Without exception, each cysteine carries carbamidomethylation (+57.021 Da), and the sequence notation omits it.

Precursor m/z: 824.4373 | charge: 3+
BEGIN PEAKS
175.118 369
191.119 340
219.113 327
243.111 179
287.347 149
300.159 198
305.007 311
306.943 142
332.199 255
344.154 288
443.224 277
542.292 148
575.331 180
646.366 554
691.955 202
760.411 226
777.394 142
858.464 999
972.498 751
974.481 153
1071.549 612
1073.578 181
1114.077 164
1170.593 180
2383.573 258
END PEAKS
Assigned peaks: 175.118 is y1, 575.331 is y5, 646.366 is y6, 858.464 is y8, 972.498 is y9, 1071.549 is y10, 219.113 is b2, 332.199 is b3, 443.224 is b4-H2O, 191.119 is a2, 243.111 is int(GGQ), 344.154 is int(TGGQ)
Assignment: AFLEDLAVVTGGQVVNPDAGMVLR
Probability correct: 90%
Next best: none in contention
Modifications: none
Share of listed intensity explained: 68%
Cleavages seen: 8 of 23
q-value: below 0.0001
Protein match: Chaperonin GroEL 1 (groEL1, P9WPE9)
Position in protein: 285-308
Protein's organism: Mycobacterium tuberculosis
Residues whose order the peaks leave open: A1-F2, E4-V14, P17-D18, G20-L23

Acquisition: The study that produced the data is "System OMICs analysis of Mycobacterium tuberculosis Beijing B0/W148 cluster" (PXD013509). This sample is of Mycobacterium tuberculosis origin. Sample conditions: material: cells; medium: Middlebrook 7H9 with OADC; extract: whole-cell lysate, in-gel trypsin digest. Enzymatic digestion was performed using trypsin. Data were collected on Q Exactive.